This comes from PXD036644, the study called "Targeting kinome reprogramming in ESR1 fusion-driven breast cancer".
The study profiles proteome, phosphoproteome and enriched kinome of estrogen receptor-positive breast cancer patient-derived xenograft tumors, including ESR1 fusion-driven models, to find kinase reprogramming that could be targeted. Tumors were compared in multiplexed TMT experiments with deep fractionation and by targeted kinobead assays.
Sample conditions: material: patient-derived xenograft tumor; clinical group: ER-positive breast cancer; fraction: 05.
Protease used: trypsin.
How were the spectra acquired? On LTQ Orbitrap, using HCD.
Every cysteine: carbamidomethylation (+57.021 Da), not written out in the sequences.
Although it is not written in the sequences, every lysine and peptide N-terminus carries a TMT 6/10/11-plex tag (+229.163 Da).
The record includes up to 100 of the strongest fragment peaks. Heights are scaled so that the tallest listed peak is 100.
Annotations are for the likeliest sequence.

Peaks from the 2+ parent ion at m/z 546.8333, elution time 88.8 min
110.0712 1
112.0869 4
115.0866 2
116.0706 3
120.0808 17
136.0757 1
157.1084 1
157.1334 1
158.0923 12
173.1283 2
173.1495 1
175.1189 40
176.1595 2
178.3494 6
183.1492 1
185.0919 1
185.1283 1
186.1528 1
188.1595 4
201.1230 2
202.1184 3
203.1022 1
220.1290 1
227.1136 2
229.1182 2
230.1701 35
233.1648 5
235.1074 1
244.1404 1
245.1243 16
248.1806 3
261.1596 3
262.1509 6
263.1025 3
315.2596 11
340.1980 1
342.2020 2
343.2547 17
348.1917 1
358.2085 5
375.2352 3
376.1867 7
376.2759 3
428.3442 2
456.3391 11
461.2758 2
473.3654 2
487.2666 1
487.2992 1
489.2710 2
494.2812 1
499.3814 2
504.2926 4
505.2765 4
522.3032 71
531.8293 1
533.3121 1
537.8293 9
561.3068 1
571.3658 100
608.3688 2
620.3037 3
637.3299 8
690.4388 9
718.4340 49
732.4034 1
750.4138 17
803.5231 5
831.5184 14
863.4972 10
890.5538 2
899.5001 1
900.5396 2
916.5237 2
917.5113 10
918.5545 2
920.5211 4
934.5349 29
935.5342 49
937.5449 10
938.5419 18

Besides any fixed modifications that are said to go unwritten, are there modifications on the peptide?
No, there is none to report.

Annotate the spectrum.
175.1189,y1
262.1509,y2
375.2352,y3
522.3032,y4
637.3299,y5
750.4138,y6
343.2547,b1
456.3391,b2
571.3658,b3
718.4340,b4
831.5184,b5
918.5545,b6
157.1084,y1-H2O
158.0923,y1-NH3
244.1404,y2-H2O
245.1243,y2-NH3
358.2085,y3-NH3
504.2926,y4-H2O
505.2765,y4-NH3
620.3037,y5-NH3
732.4034,y6-H2O
900.5396,b6-H2O
315.2596,a1
428.3442,a2
690.4388,a4
803.5231,a5
890.5538,a6
537.8293,precursor-H2O(2+)
173.1283,internal-LS-CO
201.1230,internal-LS
229.1182,internal-LD
233.1648,internal-FL-CO
235.1074,internal-DF-CO
261.1596,internal-FL
263.1025,internal-DF
348.1917,internal-FLS
376.1867,internal-LDF
489.2710,internal-LDFL
112.0869,immonium R-NH3
120.0808,immonium F
230.1701,whole tag

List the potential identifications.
{"LLDFLSR": 0.99}

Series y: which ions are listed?
y1, y2, y3, y4, y5 and y6.